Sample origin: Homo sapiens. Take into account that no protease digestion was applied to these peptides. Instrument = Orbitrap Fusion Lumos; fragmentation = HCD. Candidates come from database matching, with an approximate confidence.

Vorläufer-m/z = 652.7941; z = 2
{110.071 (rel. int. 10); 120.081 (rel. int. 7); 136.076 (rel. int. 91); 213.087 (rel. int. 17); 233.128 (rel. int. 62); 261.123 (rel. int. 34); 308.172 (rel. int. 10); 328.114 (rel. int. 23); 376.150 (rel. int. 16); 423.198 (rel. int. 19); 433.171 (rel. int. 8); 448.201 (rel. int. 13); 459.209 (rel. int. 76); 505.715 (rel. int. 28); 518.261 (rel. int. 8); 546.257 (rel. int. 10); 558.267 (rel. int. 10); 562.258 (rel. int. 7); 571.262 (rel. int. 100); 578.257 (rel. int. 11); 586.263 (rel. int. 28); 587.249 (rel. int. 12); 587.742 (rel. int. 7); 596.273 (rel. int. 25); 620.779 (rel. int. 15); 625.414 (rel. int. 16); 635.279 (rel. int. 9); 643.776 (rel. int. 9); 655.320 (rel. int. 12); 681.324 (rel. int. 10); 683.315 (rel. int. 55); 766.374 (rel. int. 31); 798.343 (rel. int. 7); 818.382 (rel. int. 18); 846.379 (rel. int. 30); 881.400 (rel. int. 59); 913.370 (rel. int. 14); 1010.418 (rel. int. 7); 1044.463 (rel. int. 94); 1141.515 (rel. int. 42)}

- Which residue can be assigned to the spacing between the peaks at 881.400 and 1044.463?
  They sit 163.063 apart, and that matches tyrosine (Y) (residue mass 163.063).

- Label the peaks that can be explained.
  459.209 (y4), 596.273 (y5), 766.374 (y7), 881.400 (y8), 1044.463 (y9), 1141.515 (y10), 571.262 (y10++), 261.123 (b2), 846.379 (b7), 587.249 (b10++), 578.257 (y5-H2O), 562.258 (y10-H2O++), 233.128 (a2), 818.382 (a7), 213.087 (PD internal), 308.172 (GIH internal), 328.114 (PDD internal), 376.150 (PYD internal), 423.198 (DGIH internal), 433.171 (PYDG internal), 546.257 (PYDGI internal), 683.315 (PYDGIH internal), 110.071 (immonium H), 136.076 (immonium Y)

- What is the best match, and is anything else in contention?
  1. YPYDGIHPDDL (0.99)

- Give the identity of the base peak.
  What appears at m/z 571.262 is y10++, namely the last 10 residues (PYDGIHPDDL), charge 2+.

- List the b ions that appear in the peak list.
  b2, b7 and b10.